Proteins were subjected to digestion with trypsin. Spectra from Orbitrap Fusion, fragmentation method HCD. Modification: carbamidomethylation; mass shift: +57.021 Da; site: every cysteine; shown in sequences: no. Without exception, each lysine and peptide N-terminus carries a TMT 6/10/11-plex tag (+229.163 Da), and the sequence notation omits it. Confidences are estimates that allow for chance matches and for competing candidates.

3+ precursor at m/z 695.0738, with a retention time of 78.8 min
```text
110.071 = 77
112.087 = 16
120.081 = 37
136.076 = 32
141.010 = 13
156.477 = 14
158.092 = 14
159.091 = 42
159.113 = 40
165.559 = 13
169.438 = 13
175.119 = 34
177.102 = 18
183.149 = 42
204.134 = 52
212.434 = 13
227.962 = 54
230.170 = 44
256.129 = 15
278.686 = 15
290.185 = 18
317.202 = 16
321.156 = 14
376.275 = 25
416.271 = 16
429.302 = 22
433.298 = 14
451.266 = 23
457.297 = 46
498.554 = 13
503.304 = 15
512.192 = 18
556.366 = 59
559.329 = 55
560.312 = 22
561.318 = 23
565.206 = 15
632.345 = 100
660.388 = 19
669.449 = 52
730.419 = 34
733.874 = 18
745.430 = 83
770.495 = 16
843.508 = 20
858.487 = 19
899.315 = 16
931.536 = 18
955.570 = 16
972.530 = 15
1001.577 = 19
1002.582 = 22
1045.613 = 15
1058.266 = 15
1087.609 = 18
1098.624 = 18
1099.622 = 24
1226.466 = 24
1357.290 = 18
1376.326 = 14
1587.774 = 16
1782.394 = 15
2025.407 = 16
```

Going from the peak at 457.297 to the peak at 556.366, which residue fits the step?
For a gap of 99.069, the match is valine (V), with residue mass 99.068.

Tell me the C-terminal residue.
R, arginine.

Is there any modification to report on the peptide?
No, nothing to report.

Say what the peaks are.
112.087 imm(R-NH3), 158.092 y1-NH3, 175.119 y1, 230.170 tag ion, 256.129 internal-SPA, 429.302 a2, 457.297 b2, 556.366 b3, 560.312 y5, 669.449 b4, 730.419 y7, 770.495 b5, 843.508 y8, 1001.577 y10, 1002.582 y10 iso1, 1098.624 y11, 1099.622 y11 iso1

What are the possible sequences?
* NIVLTQSPASLAVSLGQR (0.99)

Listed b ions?
b2, b3, b4 and b5.

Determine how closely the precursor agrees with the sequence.
The error is -0.2 ppm relative to the theoretical m/z of 695.0739.

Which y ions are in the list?
y1, y5, y7, y8, y10 and y11.